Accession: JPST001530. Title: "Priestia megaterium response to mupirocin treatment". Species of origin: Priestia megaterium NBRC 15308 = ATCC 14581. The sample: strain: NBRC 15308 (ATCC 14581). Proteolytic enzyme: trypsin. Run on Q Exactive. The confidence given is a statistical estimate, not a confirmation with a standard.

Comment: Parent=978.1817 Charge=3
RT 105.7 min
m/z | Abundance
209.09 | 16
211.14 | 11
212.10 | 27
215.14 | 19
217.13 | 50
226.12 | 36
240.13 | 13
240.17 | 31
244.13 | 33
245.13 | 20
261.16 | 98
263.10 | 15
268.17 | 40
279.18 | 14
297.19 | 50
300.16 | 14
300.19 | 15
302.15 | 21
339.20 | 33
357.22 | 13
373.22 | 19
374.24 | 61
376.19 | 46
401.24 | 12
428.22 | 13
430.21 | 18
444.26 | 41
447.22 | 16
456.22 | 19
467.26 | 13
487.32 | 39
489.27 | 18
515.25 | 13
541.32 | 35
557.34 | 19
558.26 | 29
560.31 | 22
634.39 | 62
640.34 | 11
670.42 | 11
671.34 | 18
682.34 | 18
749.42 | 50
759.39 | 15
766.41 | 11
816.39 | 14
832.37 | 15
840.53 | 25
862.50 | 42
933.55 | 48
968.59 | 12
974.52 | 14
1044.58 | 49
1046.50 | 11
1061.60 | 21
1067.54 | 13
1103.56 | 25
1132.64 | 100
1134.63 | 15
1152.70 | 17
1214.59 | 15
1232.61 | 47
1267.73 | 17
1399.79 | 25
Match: SVLTSTEKQEEPFGPGIAQALDFLLNK
Probability correct: 99%
PTMs: none
Explained intensity: 66%
Precursor neutral mass: 2931.523 Da
Order taken from the database: S1-L3, S5-Q9, P12-G14, P15-I17, N26-K27
Matched peaks: int(GPG) at 212.10; int(LT) at 215.14; int(PF-CO) at 217.13; y2-NH3 at 244.13; int(PF) at 245.13; y2 at 261.16; int(DF) at 263.10; int(PGI) at 268.17; int(ALD) at 300.16; b3 at 300.19; int(PFG) at 302.15; int(PGIA) at 339.20; y3-NH3 at 357.22; y3 at 374.24; int(LDF) at 376.19; b4 at 401.24; int(ALDF) at 447.22; int(PFGPG) at 456.22; int(PGIAQ) at 467.26; y4 at 487.32; int(LDFL) at 489.27; int(EKQE) at 515.25; y5 at 634.39; y6 at 749.42; y7 at 862.50; y8 at 933.55; b9 at 974.52; y9-NH3 at 1044.58; y9 at 1061.60; b10 at 1103.56; y10 at 1132.64; b11-H2O at 1214.59; b11 at 1232.61; y13 at 1399.79
Likely co-fragmented peptide: TAAFGIPLIEKVDVNVDAIQGLIIAPTR [z=3] - y3 at 373.22; y4 at 444.26; y5 at 557.34; y6 at 670.42; y8 at 840.53; y9 at 968.59; y12 at 1267.73